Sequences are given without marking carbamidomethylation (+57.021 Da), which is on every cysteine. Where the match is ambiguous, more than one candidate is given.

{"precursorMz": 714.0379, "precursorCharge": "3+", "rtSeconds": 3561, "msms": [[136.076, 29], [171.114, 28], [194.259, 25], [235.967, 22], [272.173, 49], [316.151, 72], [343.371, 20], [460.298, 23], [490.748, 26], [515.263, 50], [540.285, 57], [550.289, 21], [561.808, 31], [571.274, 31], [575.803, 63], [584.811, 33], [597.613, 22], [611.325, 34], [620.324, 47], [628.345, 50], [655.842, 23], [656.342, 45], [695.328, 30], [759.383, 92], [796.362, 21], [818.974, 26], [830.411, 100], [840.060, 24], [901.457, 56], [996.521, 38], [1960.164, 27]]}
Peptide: VAIVGHSFGGATAAAAMLNEPR [very likely, 90%]
Elemental formula: C93H150N28O28S | Theoretical neutral mass: 2139.0895 Da | Matched intensity: 59% | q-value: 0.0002 | Measured neutral mass: 2139.092 Da | Order not fixed by the main ion series: V1-A2, I3-A11, T12-A13, N19-E20, P21-R22
What each peak is:
272.173  y2
515.263  y4
628.345  y5
759.383  y6
830.411  y7
901.457  y8
171.114  b2
996.521  b11
584.811  b13^2
620.324  b14^2
655.842  b15^2
611.325  y5-17
540.285  b12-18^2
575.803  b13-18^2

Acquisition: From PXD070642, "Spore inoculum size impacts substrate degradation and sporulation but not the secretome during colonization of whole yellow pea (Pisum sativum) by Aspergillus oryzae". Species listed for the study: Lathyrus oleraceus and Aspergillus oryzae RIB40. Aqueous extracts of colonized peas; SDC lysis, TCEP/CAA reduction-alkylation, Lys-C/trypsin digestion, C18 cleanup; nanoLC C18 85 min gradient, Orbitrap Exploris 480 DDA HCD, technical triplicates. Sample details: material: aqueous extract of colonized pea; time: 7 days; medium: whole yellow pea (solid-state fermentation). Enzyme used for proteolysis: trypsin. For these measurements the instrument was Orbitrap Exploris 480.